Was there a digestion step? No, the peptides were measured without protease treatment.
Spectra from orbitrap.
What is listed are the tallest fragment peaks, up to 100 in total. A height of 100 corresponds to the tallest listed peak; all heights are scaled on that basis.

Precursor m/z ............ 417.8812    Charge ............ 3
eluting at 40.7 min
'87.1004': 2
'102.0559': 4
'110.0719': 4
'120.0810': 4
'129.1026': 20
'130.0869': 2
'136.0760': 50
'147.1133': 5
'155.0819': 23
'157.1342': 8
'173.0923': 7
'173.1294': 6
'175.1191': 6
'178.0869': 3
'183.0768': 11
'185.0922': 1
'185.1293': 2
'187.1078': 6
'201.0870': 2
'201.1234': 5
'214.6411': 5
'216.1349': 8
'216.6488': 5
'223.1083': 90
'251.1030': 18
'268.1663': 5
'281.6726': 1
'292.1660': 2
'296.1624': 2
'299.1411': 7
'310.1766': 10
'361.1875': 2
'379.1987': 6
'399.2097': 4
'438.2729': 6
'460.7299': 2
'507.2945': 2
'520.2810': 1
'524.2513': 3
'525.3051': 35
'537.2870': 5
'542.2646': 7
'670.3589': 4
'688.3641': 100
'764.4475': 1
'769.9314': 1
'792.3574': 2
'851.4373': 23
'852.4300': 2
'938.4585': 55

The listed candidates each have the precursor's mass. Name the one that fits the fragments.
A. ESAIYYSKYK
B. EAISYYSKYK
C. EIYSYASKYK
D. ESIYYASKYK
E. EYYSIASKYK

The answer is EAISYYSKYK, option B.

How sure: very high
Fragment ions: a1 102.0559; y1-H2O 129.1026; y1-NH3 130.0869; imm(Y) 136.0760; y1 147.1133; AI-CO internal 157.1342; a2 173.0923; IS-CO internal 173.1294; b2-H2O 183.0768; AI internal 185.1293; b2 201.0870; IS internal 201.1234; SK internal 216.1349; SY-CO internal 223.1083; SY internal 251.1030; y2-H2O 292.1660; b3-H2O 296.1624; y2 310.1766; YSK-H2O internal 361.1875; YSK internal 379.1987; y3 438.2729; y7-H2O++ 460.7299; y4-H2O 507.2945; y4 525.3051; YYSK internal 542.2646; y5-H2O 670.3589; y5 688.3641; y6 851.4373; y7 938.4585